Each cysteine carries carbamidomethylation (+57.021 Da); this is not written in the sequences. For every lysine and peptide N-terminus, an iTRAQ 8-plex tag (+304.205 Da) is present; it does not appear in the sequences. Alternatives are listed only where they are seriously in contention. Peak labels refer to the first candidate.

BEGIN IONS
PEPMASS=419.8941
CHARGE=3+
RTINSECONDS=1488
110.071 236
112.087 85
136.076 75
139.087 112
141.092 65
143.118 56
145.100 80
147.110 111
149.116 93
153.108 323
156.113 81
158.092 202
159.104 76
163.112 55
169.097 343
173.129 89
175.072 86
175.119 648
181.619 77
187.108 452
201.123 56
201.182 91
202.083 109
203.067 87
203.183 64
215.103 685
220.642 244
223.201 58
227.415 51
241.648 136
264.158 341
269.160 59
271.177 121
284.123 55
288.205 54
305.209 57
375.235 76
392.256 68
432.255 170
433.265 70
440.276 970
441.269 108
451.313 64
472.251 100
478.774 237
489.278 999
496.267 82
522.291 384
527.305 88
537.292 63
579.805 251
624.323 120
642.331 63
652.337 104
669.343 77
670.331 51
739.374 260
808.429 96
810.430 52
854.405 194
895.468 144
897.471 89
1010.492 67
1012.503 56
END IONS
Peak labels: 112.09 immonium R-NH3; 136.08 immonium Y; 158.09 y1-NH3; 175.12 y1; 202.08 internal GGS; 271.18 y2-NH3; 288.21 y2; 375.24 y3; 432.26 y4; 472.25 y5-NH3; 489.28 y5; 652.34 y6; 739.37 y7; 854.41 y8
Peptide: VDSYGGSLR [99%]
PTMs: only the fixed ones
Molecular formula: C47[13C]7H88N15[15N]O18
Monoisotopic mass: 1256.6668 Da
Mass error: -5.0 ppm
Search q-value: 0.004
Neutral mass: 1256.660 Da

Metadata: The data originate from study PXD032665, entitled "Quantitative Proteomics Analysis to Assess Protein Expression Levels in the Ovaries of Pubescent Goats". The sample originates from Capra hircus. Recorded for this sample: strain: Anhui white goat; material: ovary; itraq mix: prepubertal and pubertal ovaries. Enzyme: trypsin. Measurements were performed with Q Exactive HF as the instrument.